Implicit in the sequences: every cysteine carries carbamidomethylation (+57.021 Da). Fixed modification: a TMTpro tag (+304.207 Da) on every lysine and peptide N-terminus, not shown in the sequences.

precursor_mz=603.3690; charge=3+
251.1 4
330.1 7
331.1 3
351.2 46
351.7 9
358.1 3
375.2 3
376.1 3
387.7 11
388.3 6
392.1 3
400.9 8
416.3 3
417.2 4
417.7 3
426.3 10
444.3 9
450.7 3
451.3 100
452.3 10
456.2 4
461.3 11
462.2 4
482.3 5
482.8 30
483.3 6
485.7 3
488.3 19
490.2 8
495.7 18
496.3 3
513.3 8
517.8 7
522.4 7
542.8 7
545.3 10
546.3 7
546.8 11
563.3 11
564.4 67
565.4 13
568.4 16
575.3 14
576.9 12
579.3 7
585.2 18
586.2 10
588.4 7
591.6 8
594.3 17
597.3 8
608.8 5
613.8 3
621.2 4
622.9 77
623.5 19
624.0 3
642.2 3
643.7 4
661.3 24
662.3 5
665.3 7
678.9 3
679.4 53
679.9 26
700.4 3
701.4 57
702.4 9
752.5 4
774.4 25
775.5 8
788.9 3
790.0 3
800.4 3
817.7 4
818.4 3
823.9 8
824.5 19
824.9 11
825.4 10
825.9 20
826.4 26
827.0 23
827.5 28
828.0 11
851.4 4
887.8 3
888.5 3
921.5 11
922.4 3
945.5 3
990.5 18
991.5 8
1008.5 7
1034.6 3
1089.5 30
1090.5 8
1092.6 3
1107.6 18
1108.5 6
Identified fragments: 351.2 = y3++, 387.7 = b5++, 400.9 = y4++, 444.3 = y5++, 451.3 = y1, 452.3 = y1 isotope, 461.3 = b6++, 495.7 = b7-H2O++, 517.8 = y6++, 564.4 = y2, 565.4 = y2 isotope, 622.9 = b9++, 661.3 = b4, 662.3 = b4 isotope, 679.4 = b10++, 701.4 = y3, 702.4 = y3 isotope, 774.4 = b5, 775.5 = b5 isotope, 921.5 = b6, 922.4 = b6 isotope, 990.5 = b7-H2O, 991.5 = b7-H2O isotope, 1008.5 = b7, 1034.6 = y6, 1107.6 = b8, 1108.5 = b8 isotope
Likeliest peptide: AEGVLFSVHLK
Confidence: near certain, 99%
Mods: only the fixed ones
Mass error: -0.1 ppm
Order not shown by the fragments: A1-V4

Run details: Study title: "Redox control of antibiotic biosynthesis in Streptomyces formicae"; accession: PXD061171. This one is from Streptomyces formicae. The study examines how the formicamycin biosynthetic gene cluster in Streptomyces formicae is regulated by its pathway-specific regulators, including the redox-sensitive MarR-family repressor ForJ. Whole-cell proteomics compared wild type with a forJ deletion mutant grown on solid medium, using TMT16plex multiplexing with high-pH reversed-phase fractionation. Conditions of this sample: material: whole-cell biomass; medium: SFM agar; time: 5 days growth. Enzyme used for proteolysis: trypsin. Spectra were recorded on Orbitrap Eclipse using CID fragmentation. Fragments were measured at unit resolution, so match them within 0.5 m/z.